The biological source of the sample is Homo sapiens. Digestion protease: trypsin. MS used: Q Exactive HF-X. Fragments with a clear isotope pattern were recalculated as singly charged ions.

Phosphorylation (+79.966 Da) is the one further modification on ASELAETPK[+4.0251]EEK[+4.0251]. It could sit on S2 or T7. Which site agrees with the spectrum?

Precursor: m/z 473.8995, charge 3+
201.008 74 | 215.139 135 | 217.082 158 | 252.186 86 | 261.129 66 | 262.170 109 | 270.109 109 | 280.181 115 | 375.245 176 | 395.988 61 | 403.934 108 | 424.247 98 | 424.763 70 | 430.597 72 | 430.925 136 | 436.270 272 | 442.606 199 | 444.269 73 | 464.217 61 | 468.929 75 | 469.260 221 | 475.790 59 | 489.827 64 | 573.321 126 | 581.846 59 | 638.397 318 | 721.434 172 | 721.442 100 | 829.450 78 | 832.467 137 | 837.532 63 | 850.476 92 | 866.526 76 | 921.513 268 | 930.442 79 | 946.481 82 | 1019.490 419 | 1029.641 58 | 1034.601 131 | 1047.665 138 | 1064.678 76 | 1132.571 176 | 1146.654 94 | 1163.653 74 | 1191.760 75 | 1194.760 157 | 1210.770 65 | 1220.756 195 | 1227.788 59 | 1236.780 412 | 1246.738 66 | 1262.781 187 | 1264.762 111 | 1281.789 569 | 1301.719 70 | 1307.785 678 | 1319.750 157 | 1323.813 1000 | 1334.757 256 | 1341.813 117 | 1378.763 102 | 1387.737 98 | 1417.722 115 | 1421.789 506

y(8) at 1019.490 and y(9) at 1132.571 can be explained by T7 but not by S2. With the modification at T7, the peptide reads ASELAET[+79.9663]PK[+4.0251]EEK[+4.0251].

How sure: almost certain
Labelled peaks: 280.18 [y(2) +EK[+4.0251]]; 638.40 [y(5) +PK[+4.0251]E]; 1019.49 [y(8) +AET[+79.9663]]; 1132.57 [y(9) +L]; 262.17 [y(2)-H2O]; 721.43 [y(6)-H3PO4]; 850.48 [y(7)-H3PO4]; 930.44 [y(7)-H2O]; 921.51 [y(8)-H3PO4]; 1034.60 [y(9)-H3PO4]; 1163.65 [y(10)-H3PO4]; 270.11 [b(3)-H2O]